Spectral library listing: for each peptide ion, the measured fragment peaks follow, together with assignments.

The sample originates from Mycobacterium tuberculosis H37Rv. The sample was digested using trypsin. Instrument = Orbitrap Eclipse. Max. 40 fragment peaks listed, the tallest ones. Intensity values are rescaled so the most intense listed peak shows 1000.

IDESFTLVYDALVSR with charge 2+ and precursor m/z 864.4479
120.081 ... 150 immonium F | 136.076 ... 71 immonium Y | 173.129 ... 70 | 175.119 ... 172 y1 | 201.124 ... 146 a2 | 229.119 ... 261 b2
245.077 ... 109 internal-DE | 262.152 ... 116 y2 | 314.099 ... 150 internal-DES-H2O | 318.146 ... 80 | 330.192 ... 1000 | 332.110 ... 137 internal-DES
358.163 ... 121 b3 | 361.221 ... 73 y3 | 427.185 ... 104 b4-H2O | 431.230 ... 75 | 445.201 ... 70 b4 | 457.257 ... 246
461.169 ... 63 | 474.307 ... 80 y4 | 494.272 ... 65 | 517.280 ... 81 | 535.289 ... 66 | 545.344 ... 422 y5
657.298 ... 64 | 660.369 ... 228 y6 | 675.305 ... 104 b6-H2O | 679.332 ... 73 | 722.384 ... 83 | 793.421 ... 109
823.435 ... 781 y7 | 871.479 ... 75 | 922.499 ... 884 y8 | 993.502 ... 124 | 1035.587 ... 476 y9 | 1064.545 ... 101
1136.634 ... 695 y10 | 1216.610 ... 105 | 1283.703 ... 197 y11 | 1370.745 ... 137 y12
Match confidence: 0.99

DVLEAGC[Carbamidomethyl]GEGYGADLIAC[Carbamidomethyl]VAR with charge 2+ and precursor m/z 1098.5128
155.081 ... 456 | 175.119 ... 504 y1 | 181.663 ... 846 | 187.108 ... 812 a2 | 204.134 ... 253 | 212.103 ... 237
215.102 ... 424 b2 | 215.139 ... 238 internal-LE-CO | 243.135 ... 394 internal-LE | 268.165 ... 245 | 328.188 ... 284 b3 | 330.191 ... 1000
345.226 ... 265 y3 | 390.233 ... 314 | 457.245 ... 274 | 461.275 ... 210 | 465.249 ... 217 | 510.264 ... 221 b5-H2O
576.296 ... 571 y5 | 643.333 ... 210 | 689.368 ... 397 y6 | 699.354 ... 229 | 703.375 ... 213 | 802.462 ... 999 y7
803.450 ... 231 | 813.400 ... 240 | 845.845 ... 229 | 873.479 ... 205 | 874.486 ... 253 | 917.504 ... 237 y8
946.519 ... 252 | 981.527 ... 227 | 1015.536 ... 220 | 1045.547 ... 932 y10 | 1208.609 ... 273 y11 | 1265.633 ... 769 y12
1451.697 ... 273 y14 | 1452.716 ... 297 | 1643.763 ... 236 | 1927.349 ... 216
Match confidence: 0.99